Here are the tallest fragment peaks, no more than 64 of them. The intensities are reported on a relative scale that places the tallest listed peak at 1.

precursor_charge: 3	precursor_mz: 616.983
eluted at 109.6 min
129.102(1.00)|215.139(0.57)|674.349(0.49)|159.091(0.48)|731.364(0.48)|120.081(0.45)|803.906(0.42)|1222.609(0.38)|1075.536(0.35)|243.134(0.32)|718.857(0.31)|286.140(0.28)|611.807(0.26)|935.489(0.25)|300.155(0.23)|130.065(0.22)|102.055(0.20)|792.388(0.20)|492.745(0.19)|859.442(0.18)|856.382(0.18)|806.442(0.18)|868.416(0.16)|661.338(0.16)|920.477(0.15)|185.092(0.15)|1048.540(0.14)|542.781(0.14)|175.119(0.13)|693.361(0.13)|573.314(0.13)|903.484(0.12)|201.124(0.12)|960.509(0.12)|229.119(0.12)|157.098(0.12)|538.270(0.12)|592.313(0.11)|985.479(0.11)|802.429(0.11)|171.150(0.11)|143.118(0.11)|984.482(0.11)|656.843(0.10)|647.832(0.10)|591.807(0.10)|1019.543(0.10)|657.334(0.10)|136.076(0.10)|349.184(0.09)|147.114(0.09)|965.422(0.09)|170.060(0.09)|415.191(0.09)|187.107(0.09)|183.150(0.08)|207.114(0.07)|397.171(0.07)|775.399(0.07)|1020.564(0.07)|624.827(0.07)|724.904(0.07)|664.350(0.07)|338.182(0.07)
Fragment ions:
  175.119 y(1) +R
  349.184 y(3) +SS
  674.349 y(6) +PLD
  960.509 y(8) +TK[Carbamidomethyl]
  1075.536 y(9) +D
  538.270 y(9)++
  1222.609 y(10) +F
  611.807 y(10)++
  661.338 y(11)++ +V
  718.857 y(12)++ +D
  775.399 y(13)++ +I
  803.906 y(14)++ +G
  868.416 y(15)++ +E
  243.134 b(2) +LE
  300.155 b(3) +G
  693.361 b(12)++
  215.139 a(2)
  286.140 int(GID)
  102.055 imm(E)
  120.081 imm(F)
Matches: {"LEGIDVFDTK[Carbamidomethyl]PLDSSR": "40%", "LEGIDVFD[Carbamidomethyl]TKPLDSSR": "25%", "LEGIDVFDTKPLD[Carbamidomethyl]SSR": "5%", "other": "30%"}
The site of the modification is ambiguous.
Neutral mass: 1847.927 Da

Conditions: Sampled organism(s): Saccharomyces cerevisiae. Sample details: material: mitochondria. Digested with trypsin. Mass spectrometer: Orbitrap Exploris 480.